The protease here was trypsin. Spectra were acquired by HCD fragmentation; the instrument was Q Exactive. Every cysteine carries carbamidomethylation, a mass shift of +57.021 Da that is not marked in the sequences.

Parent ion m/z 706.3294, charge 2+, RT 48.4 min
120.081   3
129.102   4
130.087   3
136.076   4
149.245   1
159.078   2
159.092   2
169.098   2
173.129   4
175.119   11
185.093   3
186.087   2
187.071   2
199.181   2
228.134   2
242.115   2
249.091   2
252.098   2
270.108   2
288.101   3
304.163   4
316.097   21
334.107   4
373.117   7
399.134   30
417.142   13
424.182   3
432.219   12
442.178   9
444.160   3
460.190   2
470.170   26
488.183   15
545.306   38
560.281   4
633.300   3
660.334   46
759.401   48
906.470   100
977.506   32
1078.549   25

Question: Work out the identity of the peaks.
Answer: {"y1 +R": 175.119, "y2 +E": 304.163, "y3 +Q": 432.219, "y4 +L": 545.306, "y5 +D": 660.334, "y6 +V": 759.401, "y7 +F": 906.470, "y8 +A": 977.506, "y9 +T": 1078.549, "b2 +EG": 187.071, "b3 +M[+15.9949]": 334.107, "y11-17^2+": 633.300, "b3-64": 270.108, "b3-18": 316.097, "b4-18": 417.142, "b5-18": 488.183, "a2": 159.078, "internal M[+15.9949]T": 249.091, "imm(F)": 120.081}

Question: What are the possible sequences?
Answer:
1. EGM[+15.9949]TAFVDLQER 0.99

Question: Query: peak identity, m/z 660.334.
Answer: m/z 660.334 is identified as y5, representing the last 5 residues (DLQER), charge 1+.

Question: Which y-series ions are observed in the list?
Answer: y1, y2, y3, y4, y5, y6, y7, y8 and y9.

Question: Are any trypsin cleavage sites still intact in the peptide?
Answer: There are none.

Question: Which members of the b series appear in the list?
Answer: b2 and b3.